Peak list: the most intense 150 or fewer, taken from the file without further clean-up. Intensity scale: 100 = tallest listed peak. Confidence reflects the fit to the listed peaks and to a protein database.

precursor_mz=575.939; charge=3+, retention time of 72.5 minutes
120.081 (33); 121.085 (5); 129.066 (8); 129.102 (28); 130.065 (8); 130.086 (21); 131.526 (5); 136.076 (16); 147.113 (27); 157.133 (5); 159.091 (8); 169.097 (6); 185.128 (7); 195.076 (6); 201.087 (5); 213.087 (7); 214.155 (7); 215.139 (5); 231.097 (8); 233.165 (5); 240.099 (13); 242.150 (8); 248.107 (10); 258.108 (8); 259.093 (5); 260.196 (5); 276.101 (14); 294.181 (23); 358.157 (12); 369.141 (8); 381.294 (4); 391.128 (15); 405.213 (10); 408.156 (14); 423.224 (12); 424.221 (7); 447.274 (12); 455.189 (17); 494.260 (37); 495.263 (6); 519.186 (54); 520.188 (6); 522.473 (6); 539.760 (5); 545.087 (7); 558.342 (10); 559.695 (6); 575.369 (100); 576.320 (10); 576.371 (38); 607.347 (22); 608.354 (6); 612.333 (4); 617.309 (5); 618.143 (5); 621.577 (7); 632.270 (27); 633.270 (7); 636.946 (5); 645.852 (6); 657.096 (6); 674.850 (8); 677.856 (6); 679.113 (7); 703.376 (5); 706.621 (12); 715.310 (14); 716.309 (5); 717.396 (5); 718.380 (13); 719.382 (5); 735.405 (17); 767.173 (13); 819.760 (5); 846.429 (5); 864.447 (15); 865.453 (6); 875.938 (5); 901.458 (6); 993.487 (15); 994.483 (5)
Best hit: [Carbamidomethyl]-M[Oxidation]ADQLTEEQIAEFK
ID confidence: likely, 75%
Could also be: anything else (unlikely, 25%)
Observed mass: 1724.795 Da
Peak labels: 147.113 [y1]; 294.181 [y2]; 423.224 [y3]; 494.260 [y4]; 607.347 [y5]; 735.405 [y6]; 864.447 [y7]; 993.487 [y8]; 276.101 [b2]; 391.128 [b3]; 519.186 [b4]; 632.270 [b5]; 129.102 [y1-18]; 130.086 [y1-17]; 405.213 [y3-18]; 717.396 [y6-18]; 718.380 [y6-17]; 846.429 [y7-18]; 455.189 [b4-64]; 715.310 [b6-18]; 248.107 [a2]; 157.133 [internal IA-28]; 185.128 [internal IA]; 201.087 [internal AE]; 213.087 [internal TE-18]; 214.155 [internal QL-28]; 215.139 [internal LT]; 231.097 [internal TE]; 240.099 [internal EQ-18]; 242.150 [internal QL]; 258.108 [internal EQ]; 259.093 [internal EE]; 120.081 [imm(F)]; 121.085 [imm(F) iso1]; 495.263 [y4 iso1]; 520.188 [b4 iso1]; 608.354 [y5 iso1]; 633.270 [b5 iso1]; 716.309 [b6-18 iso1]; 719.382 [y6-17 iso1]; 865.453 [y7 iso1]; 994.483 [y8 iso1]

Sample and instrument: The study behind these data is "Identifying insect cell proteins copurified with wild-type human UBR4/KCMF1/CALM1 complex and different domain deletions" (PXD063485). The analysed material came from Trichoplusia ni. Recorded for this sample: strain: High Five cells; material: purified recombinant human UBR4/KCMF1/CALM1 complex with copurified insect proteins; extract: HisTrap affinity and size-exclusion purification. The digesting enzyme was trypsin. The spectra come from Orbitrap Exploris 480, and fragmentation was by HCD.